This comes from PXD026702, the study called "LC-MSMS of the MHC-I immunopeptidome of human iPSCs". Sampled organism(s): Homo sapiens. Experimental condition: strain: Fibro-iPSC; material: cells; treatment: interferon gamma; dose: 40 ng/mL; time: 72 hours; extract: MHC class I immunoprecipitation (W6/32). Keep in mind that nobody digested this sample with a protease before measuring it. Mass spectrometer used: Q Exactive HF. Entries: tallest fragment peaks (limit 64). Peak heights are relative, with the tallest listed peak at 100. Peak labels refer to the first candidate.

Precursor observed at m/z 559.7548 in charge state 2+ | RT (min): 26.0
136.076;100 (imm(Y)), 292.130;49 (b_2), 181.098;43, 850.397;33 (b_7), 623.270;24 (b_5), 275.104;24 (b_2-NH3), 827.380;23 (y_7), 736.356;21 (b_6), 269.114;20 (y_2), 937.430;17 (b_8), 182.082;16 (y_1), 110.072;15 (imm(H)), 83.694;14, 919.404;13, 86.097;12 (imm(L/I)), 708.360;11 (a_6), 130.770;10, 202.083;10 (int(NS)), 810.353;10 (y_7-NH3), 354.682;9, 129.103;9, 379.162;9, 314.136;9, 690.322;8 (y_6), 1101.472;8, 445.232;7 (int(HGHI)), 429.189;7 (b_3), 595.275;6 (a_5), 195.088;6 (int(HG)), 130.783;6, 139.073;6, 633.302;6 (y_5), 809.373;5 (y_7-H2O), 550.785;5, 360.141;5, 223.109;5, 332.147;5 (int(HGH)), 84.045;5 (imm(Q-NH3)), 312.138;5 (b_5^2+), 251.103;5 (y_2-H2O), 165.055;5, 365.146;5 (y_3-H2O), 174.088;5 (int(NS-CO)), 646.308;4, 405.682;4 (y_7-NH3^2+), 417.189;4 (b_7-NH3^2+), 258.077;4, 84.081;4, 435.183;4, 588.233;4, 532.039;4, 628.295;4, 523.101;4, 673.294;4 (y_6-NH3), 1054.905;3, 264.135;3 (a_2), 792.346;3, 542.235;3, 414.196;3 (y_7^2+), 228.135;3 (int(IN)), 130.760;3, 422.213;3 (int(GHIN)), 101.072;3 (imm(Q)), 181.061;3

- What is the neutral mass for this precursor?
  1117.495 Da, the result of (m/z minus 1.00728) times 2.

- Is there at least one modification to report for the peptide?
  None.

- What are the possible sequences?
  * YQHGHINSY - confident

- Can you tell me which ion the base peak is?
  At m/z 136.076 the ion is imm(Y), which denotes the immonium ion of tyrosine.

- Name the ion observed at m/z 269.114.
  It is y_2 at m/z 269.114: the last 2 residues (SY), charge 1+.

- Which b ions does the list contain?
  b2, b3, b5, b6, b7 and b8.